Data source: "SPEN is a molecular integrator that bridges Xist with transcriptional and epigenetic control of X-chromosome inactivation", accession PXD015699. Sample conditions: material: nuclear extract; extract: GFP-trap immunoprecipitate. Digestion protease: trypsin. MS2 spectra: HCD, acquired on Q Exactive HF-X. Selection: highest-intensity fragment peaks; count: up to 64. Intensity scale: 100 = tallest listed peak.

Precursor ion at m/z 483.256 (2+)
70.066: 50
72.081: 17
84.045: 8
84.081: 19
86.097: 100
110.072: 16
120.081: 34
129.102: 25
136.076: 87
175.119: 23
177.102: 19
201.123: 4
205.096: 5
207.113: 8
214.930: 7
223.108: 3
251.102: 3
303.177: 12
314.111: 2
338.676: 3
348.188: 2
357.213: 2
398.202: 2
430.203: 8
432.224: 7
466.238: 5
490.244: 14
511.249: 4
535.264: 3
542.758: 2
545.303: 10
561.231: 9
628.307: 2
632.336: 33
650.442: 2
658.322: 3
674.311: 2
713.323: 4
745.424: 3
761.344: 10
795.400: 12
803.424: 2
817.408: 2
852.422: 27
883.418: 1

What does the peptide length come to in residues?
Length: 8 residues.

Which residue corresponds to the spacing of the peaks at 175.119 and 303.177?
Here the gap is 128.058, a match for glutamine (Q) with its residue mass of 128.059.

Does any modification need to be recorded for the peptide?
None.

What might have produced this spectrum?
LGYSLEQR
Posterior probability: 99%

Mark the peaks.
86.097 → imm L/I
136.076 → imm Y
632.336 → y(5)
852.422 → y(7)
175.119 → y(1)
303.177 → y(2)
795.400 → y(6)
545.303 → y(4)
84.045 → imm E-18
432.224 → y(3)
201.123 → int SL
251.102 → int YS
223.108 → int YS-28
398.202 → y(6)^2+

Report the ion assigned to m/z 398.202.
m/z 398.202: y(6)^2+, the last 6 residues (YSLEQR), charge 2+.

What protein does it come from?
Histone PARylation factor 1 (Hpf1, Q8CFE2), residues 199 to 206.

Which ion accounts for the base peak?
You are looking at imm L/I at m/z 86.097, which corresponds to the immonium ion of leucine or isoleucine.

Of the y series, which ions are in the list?
y1, y2, y3, y4, y5, y6 and y7.